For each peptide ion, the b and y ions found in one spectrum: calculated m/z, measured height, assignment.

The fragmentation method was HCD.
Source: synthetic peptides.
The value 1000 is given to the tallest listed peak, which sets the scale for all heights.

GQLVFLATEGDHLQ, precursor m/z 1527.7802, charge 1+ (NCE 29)
1) [186.087,33] [b2]
2) [299.171,108] [b3]
3) [397.219,320] [y3]
4) [398.240,47] [b4]
5) [512.246,83] [y4]
6) [545.308,68] [b5]
7) [569.268,461] [y5]
8) [658.392,74] [b6]
9) [698.310,245] [y6]
10) [729.429,84] [b7]
11) [799.358,503] [y7]
12) [830.477,48] [b8]
13) [870.395,482] [y8]
14) [959.520,63] [b9]
15) [983.479,255] [y9]
16) [1016.541,47] [b10]
17) [1130.548,353] [y10]
18) [1131.568,113] [b11]
19) [1229.616,93] [y11]
20) [1268.627,795] [b12]
21) [1342.700,112] [y12]
22) [1381.711,1000] [b13]

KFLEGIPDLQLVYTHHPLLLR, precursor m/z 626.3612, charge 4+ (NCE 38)
1) [175.119,174] [y1]
2) [276.171,32] [b2]
3) [288.203,54] [y2]
4) [306.216,51] [y5²⁺]
5) [374.745,121] [y6²⁺]
6) [383.889,7] [y9³⁺]
7) [389.255,58] [b3]
8) [401.287,71] [y3]
9) [416.912,8] [y10³⁺]
10) [443.275,160] [y7²⁺]
11) [450.745,5] [b8²⁺]
12) [493.798,117] [y8²⁺]
13) [507.287,3] [b9²⁺]
14) [514.371,50] [y4]
15) [518.297,48] [b4]
16) [571.316,11] [b10²⁺]
17) [575.319,398] [b5]
18) [575.330,398] [y9²⁺]
19) [605.681,24] [y15³⁺]
20) [611.424,1000] [y5]
21) [624.864,223] [y10²⁺]
22) [681.406,185] [y11²⁺]
23) [688.403,413] [b6]
24) [745.436,34] [y12²⁺]
25) [748.483,393] [y6]
26) [785.456,16] [b7]
27) [801.978,29] [y13²⁺]
28) [859.491,22] [y14²⁺]
29) [885.542,145] [y7]
30) [900.483,240] [b8]
31) [908.017,23] [y15²⁺]
32) [986.589,117] [y8]
33) [1013.567,67] [b9]
34) [1141.625,40] [b10]
35) [1149.653,131] [y9]
36) [1248.721,52] [y10]
37) [1254.709,5] [b11]
38) [1361.805,19] [y11]

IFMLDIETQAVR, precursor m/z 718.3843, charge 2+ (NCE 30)
1) [175.119,115] [y1]
2) [261.160,962] [b2]
3) [274.187,49] [y2]
4) [345.224,65] [y3]
5) [392.200,344] [b3]
6) [505.284,29] [b4]
7) [574.331,264] [y5]
8) [588.308,33] [y10²⁺]
9) [620.311,113] [b5]
10) [661.842,10] [y11²⁺]
11) [703.373,532] [y6]
12) [816.457,456] [y7]
13) [931.484,1000] [y8]
14) [1044.568,695] [y9]
15) [1091.544,8] [b9]
16) [1175.609,736] [y10]
17) [1322.677,86] [y11]

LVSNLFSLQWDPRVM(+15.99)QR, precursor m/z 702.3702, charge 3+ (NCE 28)
1) [175.119,33] [y1]
2) [213.160,367] [b2]
3) [300.192,57] [b3]
4) [401.721,780] [y6²⁺]
5) [414.235,76] [b4]
6) [450.213,8] [y3]
7) [459.235,12] [y7²⁺]
8) [527.319,89] [b5]
9) [549.281,17] [y4]
10) [552.274,40] [y8²⁺]
11) [616.304,83] [y9²⁺]
12) [672.846,115] [y10²⁺]
13) [674.387,18] [b6]
14) [716.362,433] [y11²⁺]
15) [789.896,759] [y12²⁺]
16) [802.435,380] [y6]
17) [846.438,175] [y13²⁺]
18) [903.459,144] [y14²⁺]
19) [946.975,1000] [y15²⁺]
20) [996.510,69] [y16²⁺]
21) [1103.542,11] [y8]

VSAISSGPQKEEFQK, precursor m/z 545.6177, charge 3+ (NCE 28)
1) [147.113,38] [y1]
2) [187.108,179] [b2]
3) [258.145,47] [b3]
4) [275.171,13] [y2]
5) [371.229,13] [b4]
6) [422.240,26] [y3]
7) [517.269,26] [y8²⁺]
8) [545.780,177] [y9²⁺]
9) [551.282,21] [y4]
10) [589.296,96] [y10²⁺]
11) [632.812,473] [y11²⁺]
12) [680.325,25] [y5]
13) [680.841,6] [b13²⁺]
14) [689.354,309] [y12²⁺]
15) [724.873,862] [y13²⁺]
16) [768.389,1000] [y14²⁺]
17) [808.420,14] [y6]
18) [1033.531,18] [y8]
19) [1090.553,15] [y9]
20) [1177.585,9] [y10]
21) [1264.617,19] [y11]

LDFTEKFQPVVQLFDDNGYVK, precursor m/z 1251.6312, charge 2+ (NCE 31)
1) [147.113,62] [y1]
2) [229.118,36] [b2]
3) [246.181,105] [y2]
4) [376.187,98] [b3]
5) [409.245,56] [y3]
6) [466.266,135] [y4]
7) [477.234,130] [b4]
8) [580.309,264] [y5]
9) [606.277,172] [b5]
10) [695.336,214] [y6]
11) [734.372,164] [b6]
12) [810.363,177] [y7]
13) [881.440,462] [b7]
14) [948.996,112] [y16²⁺]
15) [957.431,205] [y8]
16) [1009.499,650] [b8]
17) [1070.515,186] [y9]
18) [1137.576,55] [y19²⁺]
19) [1178.578,36] [b20²⁺]
20) [1198.574,145] [y10]
21) [1205.620,89] [b10]
22) [1297.642,192] [y11]
23) [1304.688,72] [b11]
24) [1396.711,68] [y12]
25) [1493.763,1000] [y13]
26) [1545.831,70] [b13]
27) [1621.822,130] [y14]
28) [1768.891,127] [y15]

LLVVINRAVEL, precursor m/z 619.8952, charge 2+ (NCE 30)
1) [132.102,68] [y1]
2) [227.175,1000] [b2]
3) [261.145,64] [y2]
4) [326.244,385] [b3]
5) [360.213,12] [y3]
6) [404.774,35] [b7²⁺]
7) [407.743,7] [y7²⁺]
8) [425.312,96] [b4]
9) [431.250,2] [y4]
10) [440.292,32] [b8²⁺]
11) [457.277,6] [y8²⁺]
12) [489.827,3] [b9²⁺]
13) [506.811,9] [y9²⁺]
14) [538.396,9] [b5]
15) [554.348,26] [b10²⁺]
16) [587.351,34] [y5]
17) [701.394,231] [y6]
18) [808.540,36] [b7]
19) [814.478,516] [y7]
20) [879.577,84] [b8]
21) [913.547,596] [y8]
22) [978.646,202] [b9]
23) [1012.615,547] [y9]
24) [1107.688,47] [b10]
25) [1125.699,42] [y10]

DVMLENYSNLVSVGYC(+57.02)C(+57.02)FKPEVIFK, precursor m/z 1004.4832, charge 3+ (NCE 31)
1) [147.113,109] [y1]
2) [215.103,908] [b2]
3) [294.181,373] [y2]
4) [346.143,1000] [b3]
5) [407.265,153] [y3]
6) [459.227,200] [b4]
7) [506.334,144] [y4]
8) [588.270,173] [b5]
9) [664.331,102] [y10²⁺]
10) [732.429,477] [y6]
11) [774.373,344] [y12²⁺]
12) [823.907,188] [y13²⁺]
13) [860.524,75] [y7]
14) [867.423,530] [y14²⁺]
15) [916.957,297] [y15²⁺]
16) [973.499,159] [y16²⁺]
17) [1030.521,163] [y17²⁺]
18) [1074.037,260] [y18²⁺]
19) [1155.568,116] [y19²⁺]
20) [1167.623,129] [y9]
21) [1179.535,96] [b10]
22) [1212.590,162] [y20²⁺]
23) [1277.111,94] [y21²⁺]
24) [1327.654,220] [y10]
25) [1547.739,455] [y12]
26) [1646.807,117] [y13]
27) [1733.839,231] [y14]

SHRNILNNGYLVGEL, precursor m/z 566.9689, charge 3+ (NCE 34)
1) [132.102,625] [y1]
2) [225.098,54] [b2]
3) [318.166,42] [y3]
4) [381.199,37] [b3]
5) [418.230,89] [b7²⁺]
6) [475.252,114] [b8²⁺]
7) [495.242,148] [b4]
8) [503.762,1000] [b9²⁺]
9) [585.294,593] [b10²⁺]
10) [608.326,89] [b5]
11) [641.836,287] [b11²⁺]
12) [691.370,63] [b12²⁺]
13) [721.410,101] [b6]
14) [864.446,44] [y8]
15) [949.496,51] [b8]
16) [1006.518,179] [b9]
17) [1169.581,209] [b10]
18) [1282.665,49] [b11]

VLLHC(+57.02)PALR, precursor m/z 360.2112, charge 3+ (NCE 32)
1) [175.119,335] [y1]
2) [213.160,45] [b2]
3) [228.650,21] [y4²⁺]
4) [288.203,87] [y2]
5) [308.665,33] [y5²⁺]
6) [359.240,77] [y3]
7) [377.195,526] [y6²⁺]
8) [433.737,56] [y7²⁺]
9) [456.293,983] [y4]
10) [490.279,20] [y8²⁺]
11) [616.324,1000] [y5]
12) [753.382,262] [y6]
13) [866.466,23] [y7]

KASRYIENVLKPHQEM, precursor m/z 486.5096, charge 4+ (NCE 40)
1) [150.058,1000] [y1]
2) [200.139,72] [b2]
3) [279.101,36] [y2]
4) [360.214,73] [b6²⁺]
5) [407.159,73] [y3]
6) [424.735,207] [b7²⁺]
7) [481.756,468] [b8²⁺]
8) [491.263,107] [y8²⁺]
9) [512.960,139] [b13³⁺]
10) [531.291,101] [b9²⁺]
11) [544.218,257] [y4]
12) [641.271,344] [y5]
13) [769.366,87] [y6]
14) [848.462,128] [b7]
15) [882.450,44] [y7]
16) [962.505,274] [b8]
17) [1061.574,62] [b9]
18) [1174.658,75] [b10]

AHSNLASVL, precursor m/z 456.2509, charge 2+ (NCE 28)
1) [132.102,792] [y1]
2) [209.103,137] [b2]
3) [231.170,314] [y2]
4) [262.135,27] [b5²⁺]
5) [296.135,52] [b3]
6) [297.653,90] [b6²⁺]
7) [318.202,25] [y3]
8) [341.169,129] [b7²⁺]
9) [389.239,10] [y4]
10) [390.704,8] [b8²⁺]
11) [410.178,121] [b4]
12) [523.262,553] [b5]
13) [594.299,511] [b6]
14) [681.331,1000] [b7]
15) [780.400,311] [b8]

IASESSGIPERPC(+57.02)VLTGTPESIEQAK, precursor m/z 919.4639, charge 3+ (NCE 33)
1) [147.113,82] [y1]
2) [185.128,359] [b2]
3) [218.150,113] [y2]
4) [272.160,133] [b3]
5) [346.208,151] [y3]
6) [401.203,37] [b4]
7) [451.235,73] [y8²⁺]
8) [475.251,252] [y4]
9) [588.335,37] [y5]
10) [632.289,86] [b7]
11) [675.367,165] [y6]
12) [745.373,39] [b8]
13) [804.410,37] [y7]
14) [893.462,49] [y16²⁺]
15) [901.463,367] [y8]
16) [1002.510,48] [y9]
17) [1006.510,1000] [y18²⁺]
18) [1041.512,30] [b20²⁺]
19) [1059.532,118] [y10]
20) [1063.052,47] [y19²⁺]
21) [1091.562,146] [y20²⁺]
22) [1135.078,177] [y21²⁺]
23) [1160.579,110] [y11]
24) [1178.594,191] [y22²⁺]
25) [1243.116,48] [y23²⁺]
26) [1273.663,36] [y12]
27) [1286.632,152] [y24²⁺]
28) [1322.150,56] [y25²⁺]

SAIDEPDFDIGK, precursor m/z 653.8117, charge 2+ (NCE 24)
1) [147.113,13] [y1]
2) [159.076,196] [b2]
3) [204.134,147] [y2]
4) [272.160,229] [b3]
5) [317.218,62] [y3]
6) [387.187,186] [b4]
7) [396.200,21] [y7²⁺]
8) [432.245,56] [y4]
9) [460.722,26] [y8²⁺]
10) [516.230,237] [b5]
11) [518.235,8] [y9²⁺]
12) [574.777,396] [y10²⁺]
13) [579.314,49] [y5]
14) [610.296,22] [y11²⁺]
15) [613.283,7] [b6]
16) [694.341,28] [y6]
17) [728.310,5] [b7]
18) [791.393,1000] [y7]
19) [875.378,11] [b8]
20) [920.436,226] [y8]
21) [990.405,19] [b9]
22) [1035.463,742] [y9]
23) [1103.489,28] [b10]
24) [1148.547,126] [y10]
25) [1160.511,3] [b11]